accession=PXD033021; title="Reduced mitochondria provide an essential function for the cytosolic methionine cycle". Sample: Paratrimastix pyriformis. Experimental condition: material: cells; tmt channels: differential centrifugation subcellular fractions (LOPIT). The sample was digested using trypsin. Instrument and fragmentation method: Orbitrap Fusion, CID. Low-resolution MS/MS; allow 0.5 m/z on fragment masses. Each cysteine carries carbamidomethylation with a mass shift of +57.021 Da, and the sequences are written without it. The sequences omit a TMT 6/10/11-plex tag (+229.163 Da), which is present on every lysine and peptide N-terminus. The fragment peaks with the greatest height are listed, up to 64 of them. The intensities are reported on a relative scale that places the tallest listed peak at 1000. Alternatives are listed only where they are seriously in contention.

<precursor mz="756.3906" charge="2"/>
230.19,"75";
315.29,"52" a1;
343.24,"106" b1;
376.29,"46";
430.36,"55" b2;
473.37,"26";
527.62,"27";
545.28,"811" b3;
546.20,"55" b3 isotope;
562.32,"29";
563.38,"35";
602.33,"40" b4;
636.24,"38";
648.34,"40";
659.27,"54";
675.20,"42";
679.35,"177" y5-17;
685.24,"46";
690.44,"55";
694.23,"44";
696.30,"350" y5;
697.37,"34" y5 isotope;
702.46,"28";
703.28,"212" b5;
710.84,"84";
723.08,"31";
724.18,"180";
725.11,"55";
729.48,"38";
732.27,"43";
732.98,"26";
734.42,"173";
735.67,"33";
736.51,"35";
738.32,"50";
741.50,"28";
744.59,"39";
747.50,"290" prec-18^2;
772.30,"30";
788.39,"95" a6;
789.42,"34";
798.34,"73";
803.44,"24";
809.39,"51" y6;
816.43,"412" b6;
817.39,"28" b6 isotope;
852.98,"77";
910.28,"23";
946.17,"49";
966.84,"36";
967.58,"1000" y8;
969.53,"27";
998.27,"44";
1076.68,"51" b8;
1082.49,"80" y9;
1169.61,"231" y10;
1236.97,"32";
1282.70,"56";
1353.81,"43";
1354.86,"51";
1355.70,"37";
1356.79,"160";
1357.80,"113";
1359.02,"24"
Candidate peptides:
  LSN[Deamidated]GTIPYCTR: 99%
Elemental formula: C62[13C]4H107N16[15N]O21S | Calculated mass: 1510.7653 Da | Error: +0.9 ppm | Explained intensity: 64% | Bonds covered: 7 of 10 | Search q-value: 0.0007 | Source protein: Pre-mRNA-processing factor 17 (PAPYR_11508, A0ABQ8U971) | Taxon: Paratrimastix pyriformis